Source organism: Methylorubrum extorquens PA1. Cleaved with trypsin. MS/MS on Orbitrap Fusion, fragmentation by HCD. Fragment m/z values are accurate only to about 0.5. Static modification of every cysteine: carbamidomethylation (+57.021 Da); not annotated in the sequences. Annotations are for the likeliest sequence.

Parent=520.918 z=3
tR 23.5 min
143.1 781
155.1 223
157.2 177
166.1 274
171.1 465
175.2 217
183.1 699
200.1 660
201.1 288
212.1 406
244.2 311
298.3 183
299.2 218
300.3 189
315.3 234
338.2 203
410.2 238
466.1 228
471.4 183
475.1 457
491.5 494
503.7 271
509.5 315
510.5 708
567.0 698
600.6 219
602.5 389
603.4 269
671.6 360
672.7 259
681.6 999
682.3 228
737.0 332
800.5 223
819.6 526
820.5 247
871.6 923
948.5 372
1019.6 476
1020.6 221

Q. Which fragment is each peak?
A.
* 175.2 = y1
* 338.2 = y2
* 819.6 = y6
* 410.2 = y6++
* 948.5 = y7
* 1019.6 = y8
* 510.5 = y8++
* 567.0 = y9++
* 602.5 = y10++
* 681.6 = y12++
* 200.1 = b2
* 157.2 = y1-H2O
* 298.3 = b7-H2O++
* 475.1 = y3 or y7++
* 820.5 = y6 iso1
* 1020.6 = y8 iso1

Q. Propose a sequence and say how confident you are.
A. AQGTALAESEQHYR
Confidence in the match: near certain